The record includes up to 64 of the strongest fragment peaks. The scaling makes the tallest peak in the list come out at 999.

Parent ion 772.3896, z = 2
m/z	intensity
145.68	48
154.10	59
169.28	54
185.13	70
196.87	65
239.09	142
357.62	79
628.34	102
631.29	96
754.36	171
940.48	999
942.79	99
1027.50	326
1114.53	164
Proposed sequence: AISSASSPQSPGDALR
Chance of being right: 0.90
Alternative assignments: none found
Modified residues: none; Elemental formula: C63H106N20O25; Calculated mass: 1542.7638 Da; Bonds covered: 4 of 15; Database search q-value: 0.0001; Source protein: Zinc finger RNA-binding protein (ZFR, Q96KR1); Protein's organism: Homo sapiens; Measured neutral mass: 1542.765 Da; Residues whose order the peaks leave open: A1-I2, S3-S6, P8-S10, P11-R16
What each peak is:
145.68	48	n/a
154.10	59	n/a
169.28	54	n/a
185.13	70	b(2)
196.87	65	n/a
239.09	142	n/a
357.62	79	n/a
628.34	102	y(6)
631.29	96	n/a
754.36	171	n/a
940.48	999	y(9)
942.79	99	n/a
1027.50	326	y(10)
1114.53	164	n/a

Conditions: In terms of species, the sample is from Homo sapiens. Conditions of this sample: strain: HCT116; material: cells; treatment: doxorubicin and biotin; dose: doxorubicin 1 µM; biotin 50 µM; time: 24 h; medium: McCoy's 5A with dialyzed FBS; extract: streptavidin enrichment of biotinylated proteins. The digesting enzyme was trypsin. Instrument used: Q Exactive. Processing: isotope clusters collapsed and converted to charge 1; other peaks left as measured.